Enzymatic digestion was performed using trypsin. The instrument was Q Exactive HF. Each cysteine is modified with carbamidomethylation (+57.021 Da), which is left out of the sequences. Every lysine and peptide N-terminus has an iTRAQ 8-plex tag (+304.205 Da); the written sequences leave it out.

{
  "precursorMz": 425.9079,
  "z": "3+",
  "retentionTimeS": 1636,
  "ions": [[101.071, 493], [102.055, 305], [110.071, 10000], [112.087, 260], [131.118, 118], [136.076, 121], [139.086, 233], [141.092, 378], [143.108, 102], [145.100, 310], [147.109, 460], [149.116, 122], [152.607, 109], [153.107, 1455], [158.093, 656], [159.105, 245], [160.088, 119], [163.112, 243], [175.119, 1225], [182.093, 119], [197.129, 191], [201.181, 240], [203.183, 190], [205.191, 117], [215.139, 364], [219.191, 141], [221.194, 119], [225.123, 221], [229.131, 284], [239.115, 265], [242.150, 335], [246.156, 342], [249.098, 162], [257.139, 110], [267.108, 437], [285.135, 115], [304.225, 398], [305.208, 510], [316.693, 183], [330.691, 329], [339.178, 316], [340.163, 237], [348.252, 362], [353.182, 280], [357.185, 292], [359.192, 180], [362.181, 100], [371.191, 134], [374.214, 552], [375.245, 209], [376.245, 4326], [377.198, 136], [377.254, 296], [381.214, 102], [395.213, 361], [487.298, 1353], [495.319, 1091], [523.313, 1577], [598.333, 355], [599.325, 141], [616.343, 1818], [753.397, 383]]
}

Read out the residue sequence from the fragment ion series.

The uncharged mass of the precursor at m/z 425.9079 (3+) is 1274.702 Da.

y series, C-terminal end first, starting from the mass of water plus a proton (19.018):
y1 175.119: +156.101 = R
y2 246.156: +71.037 = A
y3 374.214: +128.058 = Q
y4 487.298: +113.084 = L/I
y5 616.343: +129.045 = E
y6 753.397: +137.054 = H
What is left from the last y ion to MH+: 522.31 = possibly A + F, after taking off the terminal +304.21 (order not shown)

Here is the b series, read from the N-terminus and starting from a proton (1.007):
b1 376.245: +375.238 = A with the terminal +304.21
b2 523.313: +147.068 = F

This spectrum was matched to AFHEIQAR, which has a computed mass of 1274.704 Da. These steps cannot tell L from I.

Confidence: confident, 99%
Ion assignments: 101.071 is Imm-Q; 102.055 is Imm-E; 110.071 is Imm-H; 112.087 is Imm-R-17; 158.093 is y1-17; 175.119 is y1; 229.131 is y2-17; 239.115 is internal-HE-28; 242.150 is internal-IQ; 246.156 is y2; 249.098 is internal-HE-18; 257.139 is internal-FH-28; 267.108 is internal-HE; 285.135 is internal-FH; 330.691 is b3^2+; 348.252 is a1; 353.182 is internal-EIQ-18; 357.185 is y3-17; 371.191 is internal-EIQ; 374.214 is y3; 376.245 is b1; 377.198 is y6^2+; 395.213 is b4^2+; 487.298 is y4; 495.319 is a2; 523.313 is b2; 598.333 is y5-18; 616.343 is y5; 753.397 is y6